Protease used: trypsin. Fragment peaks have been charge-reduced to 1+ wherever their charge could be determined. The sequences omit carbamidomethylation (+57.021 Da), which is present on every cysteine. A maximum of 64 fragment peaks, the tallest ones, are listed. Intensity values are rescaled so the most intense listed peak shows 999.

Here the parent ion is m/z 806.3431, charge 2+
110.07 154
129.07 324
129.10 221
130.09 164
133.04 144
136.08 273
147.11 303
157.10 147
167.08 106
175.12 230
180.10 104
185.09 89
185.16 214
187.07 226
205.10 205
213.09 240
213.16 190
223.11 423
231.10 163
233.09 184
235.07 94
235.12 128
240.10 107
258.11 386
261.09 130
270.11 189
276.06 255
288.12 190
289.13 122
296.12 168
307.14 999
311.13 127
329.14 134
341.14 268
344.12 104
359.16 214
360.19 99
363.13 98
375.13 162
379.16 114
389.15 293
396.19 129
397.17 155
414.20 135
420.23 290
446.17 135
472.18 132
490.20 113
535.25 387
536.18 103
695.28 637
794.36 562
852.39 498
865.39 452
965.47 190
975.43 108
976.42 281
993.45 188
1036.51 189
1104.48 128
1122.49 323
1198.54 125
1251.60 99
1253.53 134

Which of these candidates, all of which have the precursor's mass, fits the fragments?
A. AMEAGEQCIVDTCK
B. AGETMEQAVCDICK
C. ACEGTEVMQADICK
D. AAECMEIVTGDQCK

B (AGETMEQAVCDICK).

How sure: confident, 99%
Peak annotations:
- 129.07: b2
- 129.10: y1-H2O
- 130.09: y1-NH3
- 133.04: imm. C(cam)
- 147.11: y1
- 187.07: internal-GE
- 205.10: internal-TM-CO
- 213.09: internal-ET-H2O
- 231.10: internal-ET
- 233.09: internal-TM
- 240.10: b3-H2O
- 258.11: b3
- 261.09: internal-ME
- 270.11: internal-GET-H2O
- 276.06: internal-CD
- 288.12: internal-GET
- 289.13: y2-H2O
- 307.14: y2
- 311.13: internal-EQA-H2O
- 329.14: internal-EQA
- 341.14: b4-H2O
- 359.16: b4
- 375.13: internal-VCD
- 389.15: internal-MEQ
- 420.23: y3
- 446.17: internal-AVCD
- 472.18: b5-H2O
- 490.20: b5
- 535.25: y4
- 695.28: y5
- 794.36: y6
- 865.39: y7
- 975.43: y8-H2O
- 976.42: y8-NH3
- 993.45: y8
- 1104.48: y9-H2O
- 1122.49: y9
- 1253.53: y10